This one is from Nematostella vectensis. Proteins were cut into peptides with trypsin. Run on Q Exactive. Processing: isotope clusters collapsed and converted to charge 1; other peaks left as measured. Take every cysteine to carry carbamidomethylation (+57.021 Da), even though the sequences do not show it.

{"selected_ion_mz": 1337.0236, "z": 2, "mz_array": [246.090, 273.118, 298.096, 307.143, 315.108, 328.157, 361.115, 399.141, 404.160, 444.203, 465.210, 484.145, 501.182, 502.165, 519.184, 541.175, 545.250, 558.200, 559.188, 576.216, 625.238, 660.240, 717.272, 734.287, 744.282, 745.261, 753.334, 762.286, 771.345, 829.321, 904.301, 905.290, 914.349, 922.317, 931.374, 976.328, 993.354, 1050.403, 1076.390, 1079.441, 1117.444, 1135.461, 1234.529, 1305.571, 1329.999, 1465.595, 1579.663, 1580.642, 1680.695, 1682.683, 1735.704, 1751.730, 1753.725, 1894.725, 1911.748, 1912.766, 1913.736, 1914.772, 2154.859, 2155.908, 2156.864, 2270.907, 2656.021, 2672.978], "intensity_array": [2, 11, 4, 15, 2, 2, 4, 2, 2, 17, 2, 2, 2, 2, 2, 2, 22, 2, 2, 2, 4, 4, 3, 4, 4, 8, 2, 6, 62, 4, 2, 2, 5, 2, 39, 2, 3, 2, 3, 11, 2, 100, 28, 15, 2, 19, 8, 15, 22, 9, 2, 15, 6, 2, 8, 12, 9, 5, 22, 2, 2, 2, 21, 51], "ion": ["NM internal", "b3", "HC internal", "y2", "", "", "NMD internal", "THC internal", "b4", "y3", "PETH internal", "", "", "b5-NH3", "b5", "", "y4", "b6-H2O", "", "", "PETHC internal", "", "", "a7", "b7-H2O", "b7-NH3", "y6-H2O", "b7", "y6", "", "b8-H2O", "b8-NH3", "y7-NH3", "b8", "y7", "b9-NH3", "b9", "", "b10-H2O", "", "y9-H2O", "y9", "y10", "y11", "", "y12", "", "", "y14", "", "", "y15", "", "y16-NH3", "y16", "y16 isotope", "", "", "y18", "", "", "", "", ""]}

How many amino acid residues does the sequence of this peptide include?
Residues: 23.

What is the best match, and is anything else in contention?
SANMDGWCATNCAVGFCPETHCK
Assignment confidence: high
Other candidates: none

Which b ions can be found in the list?
b3, b4, b5, b7, b8 and b9.